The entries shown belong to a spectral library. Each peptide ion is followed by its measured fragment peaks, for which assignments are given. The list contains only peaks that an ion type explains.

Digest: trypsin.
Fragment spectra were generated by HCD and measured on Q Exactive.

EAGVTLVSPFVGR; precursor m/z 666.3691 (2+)
1131.640 <0.097> y11
975.560 <1.000> y9
874.515 <0.434> y8
761.428 <0.717> y7
662.361 <0.680> y6
575.329 <0.306> y5
458.225 <0.085> b5
440.212 <0.201> b5-18
357.176 <0.123> b4
339.164 <0.094> b4-18
329.182 <0.228> a4
258.144 <0.099> internal-GVT
258.108 <0.308> b3
240.134 <0.096> internal-GVT-18
183.076 <0.161> b2-18
175.119 <0.346> y1
173.092 <0.157> a2
120.081 <0.623> imm(F)
102.055 <0.125> a1
Probability correct: 99%

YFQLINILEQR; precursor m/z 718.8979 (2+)
1273.725 <0.020> y10
1126.656 <0.470> y9
1109.635 <0.121> y9-17
998.598 <0.689> y8
892.487 <0.050> b7
885.515 <0.883> y7
868.486 <0.036> y7-17
779.405 <0.034> b6
772.430 <1.000> y6
665.363 <0.047> b5
658.388 <0.173> y5
554.827 <0.258> y9-18^2+
552.282 <0.228> b4
545.303 <0.393> y4
439.197 <0.592> b3
432.220 <0.248> y3
415.195 <0.045> y3-17
389.218 <0.080> internal-FQL
355.233 <0.047> internal-QLI
341.218 <0.043> internal-LIN
311.139 <0.301> b2
303.177 <0.251> y2
283.144 <0.682> a2
276.134 <0.192> internal-FQ
243.133 <0.023> internal-LE
242.150 <0.114> internal-QL
228.134 <0.051> internal-IN
227.175 <0.061> internal-LI
215.138 <0.047> internal-LE-28
214.154 <0.095> internal-QL-28
200.139 <0.033> internal-IN-28
199.181 <0.064> internal-LI-28
175.119 <0.185> y1
136.076 <0.554> imm(Y)
120.081 <0.409> imm(F)
102.055 <0.054> imm(E)
101.071 <0.464> imm(Q)
Probability correct: 99%

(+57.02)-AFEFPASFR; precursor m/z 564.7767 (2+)
1000.481 <0.116> y8
853.418 <0.595> y7
835.411 <0.066> y7-18
724.376 <0.454> y6
577.308 <0.643> y5
560.276 <0.140> y5-17
405.176 <0.224> b3
289.158 <0.073> y5^2+
276.134 <0.330> b2
248.139 <0.969> a2
175.119 <0.288> y1
120.081 <1.000> imm(F)
112.087 <0.040> imm(R-17)
102.055 <0.169> imm(E)
101.071 <0.669> a1
84.045 <0.227> imm(E-18)
Probability correct: 85%

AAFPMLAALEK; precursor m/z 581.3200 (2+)
1019.558 <0.028> y9
872.489 <0.400> y8
775.437 <0.134> y7
644.398 <0.149> y6
597.346 <0.045> internal-PMLAAL
531.313 <0.076> y5
510.283 <0.125> y9^2+
484.257 <0.041> internal-PMLAA
460.278 <0.050> y4
436.749 <0.520> y8^2+
389.238 <0.025> y3
342.182 <0.030> internal-PML
290.149 <0.036> b3
276.156 <0.021> y2
258.145 <0.018> y2-18
245.129 <0.105> internal-FP
229.100 <0.069> internal-PM
217.134 <0.044> internal-FP-28
201.105 <0.073> internal-PM-28
185.128 <0.100> internal-LA
157.133 <0.128> internal-LA-28
147.113 <0.054> y1
143.081 <0.071> b2
130.086 <0.031> y1-17
129.102 <0.071> y1-18
120.081 <1.000> imm(F)
115.087 <0.065> a2
104.053 <0.018> imm(M)
102.055 <0.045> imm(E)
86.097 <0.569> imm(L/I)
84.081 <0.035> imm(K-17)
84.045 <0.050> imm(E-18)
Probability correct: 99%